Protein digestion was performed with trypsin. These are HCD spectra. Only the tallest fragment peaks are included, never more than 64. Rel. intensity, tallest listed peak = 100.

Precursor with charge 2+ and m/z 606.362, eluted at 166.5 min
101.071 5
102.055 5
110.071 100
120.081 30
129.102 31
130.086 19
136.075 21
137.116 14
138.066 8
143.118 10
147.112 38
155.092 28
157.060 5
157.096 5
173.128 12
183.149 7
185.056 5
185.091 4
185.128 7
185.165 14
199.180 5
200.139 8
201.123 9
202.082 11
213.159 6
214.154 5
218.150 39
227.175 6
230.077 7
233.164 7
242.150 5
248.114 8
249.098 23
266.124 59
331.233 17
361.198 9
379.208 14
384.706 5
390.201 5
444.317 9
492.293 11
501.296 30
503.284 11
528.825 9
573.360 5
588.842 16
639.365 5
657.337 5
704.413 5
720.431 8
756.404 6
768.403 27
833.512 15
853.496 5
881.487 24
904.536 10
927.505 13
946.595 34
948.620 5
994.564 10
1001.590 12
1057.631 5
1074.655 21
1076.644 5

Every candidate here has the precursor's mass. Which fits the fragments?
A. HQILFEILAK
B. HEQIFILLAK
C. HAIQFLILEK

Final answer: A, HQILFEILAK. Count of matched b and y ions: 17 for A, 9 for B and 2 for C.

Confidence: 0.99
Ion assignments: 101.071 = imm(Q) | 102.055 = imm(E) | 110.071 = imm(H) | 120.081 = imm(F) | 129.102 = y1-H2O | 130.086 = y1-NH3 | 147.112 = y1 | 185.128 = int LA | 199.180 = int IL-CO | 200.139 = y2-H2O | 201.123 = y2-NH3 | 214.154 = int QI-CO | 218.150 = y2 | 227.175 = int IL | 242.150 = int QI | 248.114 = b2-H2O | 249.098 = b2-NH3 | 266.124 = b2 | 331.233 = y3 | 361.198 = b3-H2O | 379.208 = b3 | 384.706 = b6(2+) | 390.201 = int LFE | 444.317 = y4 | 492.293 = b4 | 503.284 = int ILFE | 528.825 = y9-H2O(2+) | 573.360 = y5 | 639.365 = b5 | 720.431 = y6 | 768.403 = b6 | 833.512 = y7 | 853.496 = a7 | 881.487 = b7 | 946.595 = y8 | 994.564 = b8 | 1057.631 = y9-NH3 | 1074.655 = y9